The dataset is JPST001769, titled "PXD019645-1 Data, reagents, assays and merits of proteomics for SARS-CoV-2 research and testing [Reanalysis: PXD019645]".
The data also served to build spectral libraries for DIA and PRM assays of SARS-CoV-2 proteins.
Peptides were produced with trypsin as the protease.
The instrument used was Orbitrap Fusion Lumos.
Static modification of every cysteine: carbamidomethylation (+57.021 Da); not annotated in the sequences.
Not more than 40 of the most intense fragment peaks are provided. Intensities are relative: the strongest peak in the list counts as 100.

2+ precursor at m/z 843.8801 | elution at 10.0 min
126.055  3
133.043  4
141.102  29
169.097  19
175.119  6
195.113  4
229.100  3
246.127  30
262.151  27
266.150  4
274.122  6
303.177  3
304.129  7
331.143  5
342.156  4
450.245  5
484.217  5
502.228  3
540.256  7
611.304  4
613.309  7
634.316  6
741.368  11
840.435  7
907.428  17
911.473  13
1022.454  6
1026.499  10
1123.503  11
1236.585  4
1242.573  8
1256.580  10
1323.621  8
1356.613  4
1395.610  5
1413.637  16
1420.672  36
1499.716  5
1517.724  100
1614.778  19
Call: CLGNSEDAVQYFQR
ID confidence: very strong, 99%
Other possibilities: nothing close
PTMs: only the fixed ones; Formula: C71H107N21O25S; Theoretical neutral mass: 1685.7468 Da; Share of listed intensity explained: 28%; Bonds covered: 11 of 13; Measured neutral mass: 1685.746 Da; Order taken from the database: C1-L2, S5-E6
Fragment matches:
a1	133.043
y1	175.119
a2	246.127
b2	274.122
y2	303.177
b3	331.143
y3	450.245
y4	613.309
y5	741.368
y6	840.435
y7	911.473
y8	1026.499
y10	1242.573
y11	1356.613
y12	1413.637